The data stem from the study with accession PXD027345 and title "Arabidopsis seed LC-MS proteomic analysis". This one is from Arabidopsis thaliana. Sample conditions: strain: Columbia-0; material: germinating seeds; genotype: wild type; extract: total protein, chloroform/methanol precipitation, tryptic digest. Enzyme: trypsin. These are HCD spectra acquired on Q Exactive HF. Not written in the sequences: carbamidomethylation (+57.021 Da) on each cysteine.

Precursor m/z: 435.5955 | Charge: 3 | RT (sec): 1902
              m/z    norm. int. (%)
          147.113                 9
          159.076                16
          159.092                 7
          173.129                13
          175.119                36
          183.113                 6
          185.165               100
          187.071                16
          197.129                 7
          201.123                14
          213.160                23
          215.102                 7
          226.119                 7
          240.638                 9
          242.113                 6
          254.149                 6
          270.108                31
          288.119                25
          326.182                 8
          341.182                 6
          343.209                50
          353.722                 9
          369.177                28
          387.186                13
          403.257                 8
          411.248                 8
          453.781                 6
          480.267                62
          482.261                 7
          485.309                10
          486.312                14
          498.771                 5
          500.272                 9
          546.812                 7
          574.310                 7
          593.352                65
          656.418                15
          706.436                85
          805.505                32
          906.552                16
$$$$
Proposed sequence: LVDATVLLHPAR (confidence 99%)
Mods: none | Monoisotopic mass: 1303.7612 Da | Share of listed intensity explained: 83% | Backbone bonds with an ion: 8 of 11 | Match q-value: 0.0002 | Observed mass: 1303.765 Da
Marked peaks: 159.076 [internal DA-CO], 173.129 [internal TV-CO], 175.119 [y1], 183.113 [internal TV-H2O], 185.165 [a2], 187.071 [internal DA], 201.123 [internal TV], 213.160 [b2], 215.102 [internal VD], 240.638 [y4++], 270.108 [internal DAT-H2O], 288.119 [internal DAT], 326.182 [y3-NH3], 343.209 [y3], 353.722 [y6++], 387.186 [internal VDAT], 403.257 [y7++], 453.781 [y8++], 480.267 [y4], 482.261 [b5-H2O], 500.272 [b5], 546.812 [y10++], 593.352 [y5], 706.436 [y6], 805.505 [y7], 906.552 [y8]